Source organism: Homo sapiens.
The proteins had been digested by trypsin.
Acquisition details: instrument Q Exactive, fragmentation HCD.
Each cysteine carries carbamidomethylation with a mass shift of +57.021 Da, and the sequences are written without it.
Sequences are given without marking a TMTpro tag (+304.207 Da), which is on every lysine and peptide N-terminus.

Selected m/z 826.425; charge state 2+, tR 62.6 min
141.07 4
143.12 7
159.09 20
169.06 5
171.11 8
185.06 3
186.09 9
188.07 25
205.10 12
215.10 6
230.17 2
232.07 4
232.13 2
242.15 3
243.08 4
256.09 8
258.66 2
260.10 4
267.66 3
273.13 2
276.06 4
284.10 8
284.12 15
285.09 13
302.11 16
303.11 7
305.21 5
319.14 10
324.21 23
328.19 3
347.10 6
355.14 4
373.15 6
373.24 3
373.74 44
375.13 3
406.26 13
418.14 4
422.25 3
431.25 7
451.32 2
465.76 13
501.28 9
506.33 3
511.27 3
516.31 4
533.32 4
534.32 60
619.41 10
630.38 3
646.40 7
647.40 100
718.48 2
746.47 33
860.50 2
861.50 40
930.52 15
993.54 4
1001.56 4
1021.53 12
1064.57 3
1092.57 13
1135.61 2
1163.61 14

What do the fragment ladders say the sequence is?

Precursor record: m/z 826.425 | charge 2+ | neutral mass 1650.835 Da.

In the b series, reading runs from the N-terminus and begins at a proton (1.007):
b1 406.26: +405.25 = T with the terminal +304.21
b2 534.32: +128.06 = Q
b3 647.40: +113.08 = L/I
b4 746.47: +99.07 = V
b5 861.50: +115.03 = D
b6 1021.53: +160.03 = C(+57.02)
b7 1092.57: +71.04 = A
b8 1163.61: +71.04 = A
Step from the last b ion to MH+ less water: 470.22 = a gap that this step does not resolve

Partial sequence: TQLVDCAA{470.22}. Read L as L or I.

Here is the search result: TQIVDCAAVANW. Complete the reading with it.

470.22 = VANW (calculated 470.228)
The whole peptide comes to 1650.836 Da, against 1650.835 measured.

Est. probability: 0.99
Annotated peaks:
143.12  internal AV-CO
159.09  W immonium
171.11  internal AV
186.09  internal AN
205.10  y1
215.10  internal VD
232.07  internal CA
242.15  internal QI
276.06  internal DC
302.11  y2-NH3
303.11  internal CAA
305.21  cleaved tag
319.14  y2
328.19  internal IVD
347.10  internal DCA
373.15  y3-NH3
375.13  internal VDC
406.26  b1
418.14  internal DCAA
506.33  a2
516.31  b2-H2O
534.32  b2
619.41  a3
630.38  b3-NH3
647.40  b3
718.48  a4
746.47  b4
861.50  b5
993.54  a6
1021.53  b6
1064.57  a7
1092.57  b7
1135.61  a8
1163.61  b8